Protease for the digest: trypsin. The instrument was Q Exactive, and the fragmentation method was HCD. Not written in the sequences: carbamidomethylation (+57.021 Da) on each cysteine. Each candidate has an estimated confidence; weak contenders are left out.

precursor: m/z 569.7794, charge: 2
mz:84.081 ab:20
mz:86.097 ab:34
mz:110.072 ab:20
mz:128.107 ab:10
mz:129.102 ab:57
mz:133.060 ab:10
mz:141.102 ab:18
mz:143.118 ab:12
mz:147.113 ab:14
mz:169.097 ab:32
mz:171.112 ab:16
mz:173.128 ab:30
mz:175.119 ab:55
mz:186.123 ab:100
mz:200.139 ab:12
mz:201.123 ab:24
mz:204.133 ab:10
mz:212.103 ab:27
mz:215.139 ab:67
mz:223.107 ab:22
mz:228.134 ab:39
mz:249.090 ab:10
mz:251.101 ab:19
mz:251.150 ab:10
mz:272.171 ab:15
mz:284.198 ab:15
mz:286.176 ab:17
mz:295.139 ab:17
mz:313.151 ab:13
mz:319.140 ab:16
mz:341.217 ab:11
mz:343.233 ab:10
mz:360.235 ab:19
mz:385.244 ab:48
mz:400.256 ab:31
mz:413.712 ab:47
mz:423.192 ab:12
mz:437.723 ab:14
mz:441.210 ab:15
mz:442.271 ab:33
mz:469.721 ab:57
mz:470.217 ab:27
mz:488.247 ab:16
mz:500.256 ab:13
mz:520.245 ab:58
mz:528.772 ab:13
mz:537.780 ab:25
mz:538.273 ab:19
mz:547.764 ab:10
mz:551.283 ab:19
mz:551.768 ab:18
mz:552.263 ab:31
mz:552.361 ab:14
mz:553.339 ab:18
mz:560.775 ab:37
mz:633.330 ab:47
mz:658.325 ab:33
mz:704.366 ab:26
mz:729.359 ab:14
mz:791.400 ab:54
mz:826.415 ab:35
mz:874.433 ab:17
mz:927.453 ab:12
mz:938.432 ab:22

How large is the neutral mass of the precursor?
In daltons, 1137.544, from (m/z − 1.00728) × 2.

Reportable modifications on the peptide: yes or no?
Yes, the peptide has oxidation on M3.

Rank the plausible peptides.
VTM(+15.99)SAGTDGKR
Certainty: 99%
Competing matches: none

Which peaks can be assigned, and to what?
- immonium K-NH3, 84.081
- a(2), 173.128
- y(1), 175.119
- b(2), 201.123
- y(3), 360.235
- y(9)-CH4SO^2+, 437.723
- y(9)^2+, 469.721
- y(10)-CH4SO^2+, 488.247
- y(10)^2+, 520.245
- precursor-CH4SO^2+, 537.780
- precursor-H2O^2+, 560.775
- y(6), 633.330
- y(7), 704.366
- y(8), 791.400
- y(9)-CH4SO, 874.433
- y(9), 938.432